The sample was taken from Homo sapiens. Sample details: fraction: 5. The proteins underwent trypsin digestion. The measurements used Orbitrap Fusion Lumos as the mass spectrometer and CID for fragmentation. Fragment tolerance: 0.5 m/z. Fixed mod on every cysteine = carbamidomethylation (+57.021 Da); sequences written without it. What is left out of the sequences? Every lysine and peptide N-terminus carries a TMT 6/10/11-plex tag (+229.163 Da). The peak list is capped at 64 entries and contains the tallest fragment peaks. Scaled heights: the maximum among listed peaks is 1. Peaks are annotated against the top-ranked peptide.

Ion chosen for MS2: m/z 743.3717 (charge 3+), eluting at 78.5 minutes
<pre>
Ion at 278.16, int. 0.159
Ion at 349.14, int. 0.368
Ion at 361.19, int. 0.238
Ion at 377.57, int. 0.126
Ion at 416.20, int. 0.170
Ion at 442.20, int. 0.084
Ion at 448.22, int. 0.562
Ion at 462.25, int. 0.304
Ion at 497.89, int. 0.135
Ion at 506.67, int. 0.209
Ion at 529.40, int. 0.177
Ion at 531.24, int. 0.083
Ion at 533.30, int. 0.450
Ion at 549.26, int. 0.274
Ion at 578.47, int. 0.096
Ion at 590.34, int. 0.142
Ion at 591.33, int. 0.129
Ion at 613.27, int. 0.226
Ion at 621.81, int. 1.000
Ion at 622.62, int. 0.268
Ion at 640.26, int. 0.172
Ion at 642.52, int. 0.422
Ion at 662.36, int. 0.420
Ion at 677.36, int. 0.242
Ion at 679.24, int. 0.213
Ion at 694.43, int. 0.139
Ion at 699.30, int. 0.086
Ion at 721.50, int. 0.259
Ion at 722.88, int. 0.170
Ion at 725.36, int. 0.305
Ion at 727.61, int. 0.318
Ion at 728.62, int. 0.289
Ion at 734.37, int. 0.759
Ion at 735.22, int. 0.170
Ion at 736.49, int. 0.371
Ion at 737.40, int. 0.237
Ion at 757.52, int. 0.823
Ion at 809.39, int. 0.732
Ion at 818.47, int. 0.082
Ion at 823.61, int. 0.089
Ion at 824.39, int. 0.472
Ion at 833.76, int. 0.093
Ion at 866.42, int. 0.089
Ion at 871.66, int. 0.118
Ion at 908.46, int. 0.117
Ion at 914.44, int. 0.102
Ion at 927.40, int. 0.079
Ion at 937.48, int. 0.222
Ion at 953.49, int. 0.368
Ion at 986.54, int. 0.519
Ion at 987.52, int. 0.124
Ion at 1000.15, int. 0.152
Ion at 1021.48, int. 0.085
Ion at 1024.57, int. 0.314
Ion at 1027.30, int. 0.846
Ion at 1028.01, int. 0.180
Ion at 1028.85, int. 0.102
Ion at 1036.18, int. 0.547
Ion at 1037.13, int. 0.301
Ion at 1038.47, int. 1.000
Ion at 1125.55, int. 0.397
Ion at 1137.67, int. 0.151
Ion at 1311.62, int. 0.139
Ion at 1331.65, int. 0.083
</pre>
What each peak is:
621.81 y9(2+)
679.24 y10(2+) +D
416.20 b2 +GE
529.40 b3 +I
642.52 b4 +I
757.52 b5 +D
871.66 b6 +N
986.54 b7 +D
590.34 y4-NH3
736.49 y11(2+) or y5-H2O
987.52 b7 isotope
Rank 1: GEIIDNDTEEEFYLRR, probability 0.99
Chemical formula: C94[13C]4H151N24[15N]O34
Error: -1.2 ppm
Matched intensity: 23%
Cleavages seen: 6 of 15
From protein: Beta-catenin-like protein 1 (CTNNBL1, Q8WYA6)
Measured neutral mass: 2227.093 Da
Residues whose order the peaks leave open: G1-E2, T8-R16